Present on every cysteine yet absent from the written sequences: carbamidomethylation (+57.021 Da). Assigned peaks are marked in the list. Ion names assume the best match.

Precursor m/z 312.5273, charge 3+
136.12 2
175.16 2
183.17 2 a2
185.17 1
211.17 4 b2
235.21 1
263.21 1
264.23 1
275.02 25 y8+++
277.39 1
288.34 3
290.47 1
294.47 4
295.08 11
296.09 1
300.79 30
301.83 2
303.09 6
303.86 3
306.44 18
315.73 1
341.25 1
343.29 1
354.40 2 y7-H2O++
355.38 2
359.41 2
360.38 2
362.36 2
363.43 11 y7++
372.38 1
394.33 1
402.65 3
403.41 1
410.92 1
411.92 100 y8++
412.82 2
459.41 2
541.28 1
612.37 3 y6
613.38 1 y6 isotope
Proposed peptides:
#1 IPIASGHLK [98%]
Theoretical neutral mass: 934.5600 Da | Mass error: +0.1 ppm | Bond coverage: 3 of 8 | Order taken from the database: A4-K9

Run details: Taxon: Magallana gigas. Recorded for this sample: material: gill mitochondria; extract: phosphoprotein-enriched mitochondrial proteins. The sample was digested using trypsin. MS2 resolution: low (0.5 m/z tolerance).